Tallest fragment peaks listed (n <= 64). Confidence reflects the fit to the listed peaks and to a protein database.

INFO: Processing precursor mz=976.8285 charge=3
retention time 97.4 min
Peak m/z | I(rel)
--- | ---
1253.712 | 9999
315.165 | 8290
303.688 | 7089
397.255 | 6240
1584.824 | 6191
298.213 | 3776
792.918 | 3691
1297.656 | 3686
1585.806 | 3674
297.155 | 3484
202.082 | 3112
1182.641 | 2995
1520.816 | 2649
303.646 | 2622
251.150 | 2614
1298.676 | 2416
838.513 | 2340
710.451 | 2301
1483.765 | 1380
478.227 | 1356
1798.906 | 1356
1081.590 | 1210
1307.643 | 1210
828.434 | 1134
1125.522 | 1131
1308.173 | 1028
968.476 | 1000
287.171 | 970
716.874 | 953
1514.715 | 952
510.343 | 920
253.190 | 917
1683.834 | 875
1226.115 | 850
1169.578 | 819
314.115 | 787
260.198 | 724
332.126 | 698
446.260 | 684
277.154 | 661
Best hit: NSLYLTMLGHDVTSVDTNEQSLIHLK
Conf.: very strong, 99%
Formula: C127H206N34O43S; Precursor mass error: -2.1 ppm; Intensity explained: 62%; Backbone bonds with an ion: 16 of 25; Source protein: SAM-dependent methyltransferase TehB (tehB, A0AAX1K4Z2); Organism: Streptococcus mutans; Observed mass: 2927.464 Da; Order taken from the database: N1-S2, T6-G9, D11-V12, S14-V15, N18-E19, S21-L22, L25-K26
Annotated peaks:
  202.08 b(2)
  251.15 internal-IH
  260.20 y(2)
  277.15 internal-LY
  287.17 a(3)
  297.16 b(3)-H2O
  315.17 b(3)
  397.26 y(3)
  478.23 b(4)
  510.34 y(4)
  710.45 y(6)
  792.92 y(14)^2+
  838.51 y(7)
  968.48 y(17)^2+
  1081.59 y(9)
  1169.58 y(21)^2+
  1182.64 y(10)
  1226.12 y(22)^2+
  1297.66 y(11)
  1298.68 y(23)-H2O^2+
  1307.64 y(23)^2+
  1483.77 y(13)
  1514.72 b(14)-H2O
  1584.82 y(14)
  1798.91 y(16)

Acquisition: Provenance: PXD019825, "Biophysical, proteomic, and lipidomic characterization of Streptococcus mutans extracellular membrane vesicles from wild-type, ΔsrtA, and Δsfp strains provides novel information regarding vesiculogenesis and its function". Organism: Streptococcus mutans serotype C. Recorded for this sample: material: cytoplasmic membrane; medium: Terleckyj defined medium; genotype: wild type. Proteolytic enzyme: trypsin. For these measurements the instrument was Q Exactive HF.